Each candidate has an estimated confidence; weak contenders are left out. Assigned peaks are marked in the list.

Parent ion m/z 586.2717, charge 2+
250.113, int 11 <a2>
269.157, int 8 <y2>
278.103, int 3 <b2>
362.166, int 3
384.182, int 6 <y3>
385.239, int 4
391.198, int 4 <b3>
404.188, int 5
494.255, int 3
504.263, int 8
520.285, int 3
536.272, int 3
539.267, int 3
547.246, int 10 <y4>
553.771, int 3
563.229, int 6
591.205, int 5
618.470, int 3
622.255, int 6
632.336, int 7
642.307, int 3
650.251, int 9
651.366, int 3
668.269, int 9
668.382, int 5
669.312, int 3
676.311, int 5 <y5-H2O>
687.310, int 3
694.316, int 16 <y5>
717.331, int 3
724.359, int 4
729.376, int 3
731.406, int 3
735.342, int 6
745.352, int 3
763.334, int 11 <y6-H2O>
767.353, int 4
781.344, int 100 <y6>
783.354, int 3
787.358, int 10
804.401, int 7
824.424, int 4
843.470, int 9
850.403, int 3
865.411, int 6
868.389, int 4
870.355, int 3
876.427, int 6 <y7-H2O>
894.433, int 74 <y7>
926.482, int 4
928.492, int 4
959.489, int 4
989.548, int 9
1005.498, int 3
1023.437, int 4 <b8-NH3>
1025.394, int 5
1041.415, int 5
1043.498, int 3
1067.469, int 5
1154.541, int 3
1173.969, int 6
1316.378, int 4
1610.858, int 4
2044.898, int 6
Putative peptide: NYISFYDHL (0.99)
Chemical formula: C56H74N12O16 | Calculated mass: 1170.5346 Da | Bonds covered: 6 of 8 | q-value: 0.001 | Protein's organism: Homo sapiens | Neutral mass: 1170.529 Da

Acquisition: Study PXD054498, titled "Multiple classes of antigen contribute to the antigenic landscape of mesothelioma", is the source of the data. The sample comes from Homo sapiens. Sample conditions: material: pleural effusion cells; clinical group: epithelioid malignant pleural mesothelioma; extract: HLA class I peptides (W6/32 immunoprecipitation). The experiment did not involve protease digestion of the sample. The mass spectrometer used for acquisition was Bruker Daltonics timsTOF series.